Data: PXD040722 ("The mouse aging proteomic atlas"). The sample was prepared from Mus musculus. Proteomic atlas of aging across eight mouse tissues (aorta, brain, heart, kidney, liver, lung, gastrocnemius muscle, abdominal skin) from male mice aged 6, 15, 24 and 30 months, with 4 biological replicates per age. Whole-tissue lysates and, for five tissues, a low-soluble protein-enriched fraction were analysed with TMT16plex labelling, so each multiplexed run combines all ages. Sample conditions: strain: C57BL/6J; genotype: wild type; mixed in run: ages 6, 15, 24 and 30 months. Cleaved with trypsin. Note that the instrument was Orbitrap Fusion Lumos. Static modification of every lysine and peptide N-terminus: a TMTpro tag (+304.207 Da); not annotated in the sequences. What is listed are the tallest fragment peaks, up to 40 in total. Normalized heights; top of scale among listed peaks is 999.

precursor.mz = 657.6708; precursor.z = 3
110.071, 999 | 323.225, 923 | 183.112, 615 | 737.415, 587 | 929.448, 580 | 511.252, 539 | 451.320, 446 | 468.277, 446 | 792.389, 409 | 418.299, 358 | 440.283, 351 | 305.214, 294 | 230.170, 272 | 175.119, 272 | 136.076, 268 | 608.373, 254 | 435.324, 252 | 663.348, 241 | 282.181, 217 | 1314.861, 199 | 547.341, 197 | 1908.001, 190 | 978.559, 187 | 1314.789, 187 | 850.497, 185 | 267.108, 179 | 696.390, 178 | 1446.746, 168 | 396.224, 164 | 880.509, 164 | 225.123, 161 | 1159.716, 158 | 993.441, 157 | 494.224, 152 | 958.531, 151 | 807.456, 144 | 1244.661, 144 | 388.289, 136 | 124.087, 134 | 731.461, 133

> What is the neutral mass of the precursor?
1969.991 Da, from (m/z − 1.00728) × 3.

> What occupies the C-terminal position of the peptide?
Arginine (R).

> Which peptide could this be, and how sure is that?
#1 LW[+3.9949]ELQHEIEM[+15.9949]YR [90%]

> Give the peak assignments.
175.119	y(1)
993.441	y(7)
418.299	b(1)
608.373	b(2)
737.415	b(3)
850.497	b(4)
978.559	b(5)
1244.661	b(7)
663.348	y(5)-CH4SO
792.389	y(6)-CH4SO
929.448	y(7)-CH4SO
110.071	imm(H)
136.076	imm(Y)
305.214	whole tag

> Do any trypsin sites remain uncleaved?
Missed sites: 0.

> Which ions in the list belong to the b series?
b1, b2, b3, b4, b5 and b7.

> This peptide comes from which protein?
Fatty-acid amide hydrolase 1 (Faah, O08914), residues 444 to 455.